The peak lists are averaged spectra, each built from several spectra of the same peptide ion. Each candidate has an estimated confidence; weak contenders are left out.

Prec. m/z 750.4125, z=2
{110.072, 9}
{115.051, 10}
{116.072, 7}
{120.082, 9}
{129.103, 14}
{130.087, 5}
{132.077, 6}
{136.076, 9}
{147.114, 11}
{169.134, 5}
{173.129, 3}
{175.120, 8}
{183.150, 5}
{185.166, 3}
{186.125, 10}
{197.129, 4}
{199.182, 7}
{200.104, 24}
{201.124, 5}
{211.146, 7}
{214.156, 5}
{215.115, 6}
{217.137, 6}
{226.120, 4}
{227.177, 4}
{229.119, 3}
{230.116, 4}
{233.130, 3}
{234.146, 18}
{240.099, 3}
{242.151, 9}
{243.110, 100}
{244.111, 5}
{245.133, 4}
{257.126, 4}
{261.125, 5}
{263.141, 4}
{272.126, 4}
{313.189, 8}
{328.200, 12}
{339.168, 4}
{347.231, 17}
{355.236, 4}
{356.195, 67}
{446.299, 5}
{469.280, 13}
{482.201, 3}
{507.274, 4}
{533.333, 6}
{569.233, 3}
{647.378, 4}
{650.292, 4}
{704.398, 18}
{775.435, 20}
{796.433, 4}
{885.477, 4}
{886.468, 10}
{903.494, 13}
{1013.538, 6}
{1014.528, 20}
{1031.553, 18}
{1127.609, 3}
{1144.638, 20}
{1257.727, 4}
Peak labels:
147.11 y1+ +K
234.15 y2+ +S
347.23 y3+ +L
446.30 y4+ +V
533.33 y5+ +S
647.38 y6+ +N
704.40 y7+ +G
775.44 y8+ +A
903.49 y9+ +Q
1031.55 y10+ +Q
1144.64 y11+ +I
1257.73 y12+ +I
115.05 b1+ +(carb)-A
243.11 b2+ +Q
356.20 b3+ +I
469.28 b4+ +I
796.43 b7+ +QQA
129.10 y1-H2O+
130.09 y1-NH3+
885.48 y9-H2O+
886.47 y9-NH3+
1013.54 y10-H2O+
1014.53 y10-NH3+
507.27 y10-H2O++
1127.61 y11-NH3+
339.17 b3-NH3+
215.12 a2+
328.20 a3+
173.13 internal-LS-CO
199.18 internal-II-CO
200.10 internal-QA
201.12 internal-LS
214.16 internal-QI-CO
227.18 internal-II
242.15 internal-QI
257.13 internal-QQ
355.24 internal-QII
244.11 b2+ isotope
Putative peptide: (carb)-AQIIQQAGNSVLSK
Match confidence: 99%
Alternatives: none in contention
Mods: carbamylation on the N-terminus
Chemical formula: C63H110N20O22
Calculated mass: 1498.8104 Da
Intensity explained: 78%
Cleavages seen: 13 of 13
Residues the ladder does not order: none

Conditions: Species of origin: Escherichia coli. Spectra were acquired by HCD fragmentation.